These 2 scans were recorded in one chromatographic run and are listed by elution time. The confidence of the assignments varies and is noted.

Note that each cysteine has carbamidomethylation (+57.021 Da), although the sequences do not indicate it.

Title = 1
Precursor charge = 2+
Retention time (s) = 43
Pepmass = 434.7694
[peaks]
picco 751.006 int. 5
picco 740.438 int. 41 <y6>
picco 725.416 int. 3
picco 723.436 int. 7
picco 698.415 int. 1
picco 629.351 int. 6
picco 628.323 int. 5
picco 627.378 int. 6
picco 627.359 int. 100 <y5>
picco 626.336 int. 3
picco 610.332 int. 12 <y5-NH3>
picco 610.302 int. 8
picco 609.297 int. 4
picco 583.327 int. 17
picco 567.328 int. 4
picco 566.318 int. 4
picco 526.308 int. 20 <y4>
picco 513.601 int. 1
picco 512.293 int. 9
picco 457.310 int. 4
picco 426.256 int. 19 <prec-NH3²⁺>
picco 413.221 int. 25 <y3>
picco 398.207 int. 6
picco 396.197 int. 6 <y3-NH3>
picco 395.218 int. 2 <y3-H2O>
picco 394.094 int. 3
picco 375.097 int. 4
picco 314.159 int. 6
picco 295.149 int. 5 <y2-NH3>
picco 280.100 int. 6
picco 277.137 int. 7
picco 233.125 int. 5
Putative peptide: KITITHR, very likely

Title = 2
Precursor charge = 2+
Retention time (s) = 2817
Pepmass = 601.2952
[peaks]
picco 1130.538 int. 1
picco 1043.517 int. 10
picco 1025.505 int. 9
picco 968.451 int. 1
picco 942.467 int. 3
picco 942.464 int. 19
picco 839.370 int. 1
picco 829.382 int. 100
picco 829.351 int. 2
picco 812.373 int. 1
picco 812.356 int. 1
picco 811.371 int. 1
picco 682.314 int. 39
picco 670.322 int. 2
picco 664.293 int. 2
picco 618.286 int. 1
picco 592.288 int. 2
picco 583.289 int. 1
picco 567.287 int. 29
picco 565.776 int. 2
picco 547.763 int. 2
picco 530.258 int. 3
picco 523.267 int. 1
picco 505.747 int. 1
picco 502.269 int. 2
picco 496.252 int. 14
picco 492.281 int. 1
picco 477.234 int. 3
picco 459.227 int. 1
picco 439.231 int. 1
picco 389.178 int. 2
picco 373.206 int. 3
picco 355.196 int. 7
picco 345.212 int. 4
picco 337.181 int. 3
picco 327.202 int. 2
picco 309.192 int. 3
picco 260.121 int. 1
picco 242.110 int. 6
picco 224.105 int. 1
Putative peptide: unknown

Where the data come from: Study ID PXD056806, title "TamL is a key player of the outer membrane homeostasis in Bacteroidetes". Derived from Flavobacterium johnsoniae. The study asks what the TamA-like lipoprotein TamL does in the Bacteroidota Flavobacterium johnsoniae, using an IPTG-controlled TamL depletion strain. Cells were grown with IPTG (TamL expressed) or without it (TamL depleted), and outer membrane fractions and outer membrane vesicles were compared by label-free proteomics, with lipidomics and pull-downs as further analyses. The peptides come from proteins digested with trypsin. Recorded on timsTOF Pro.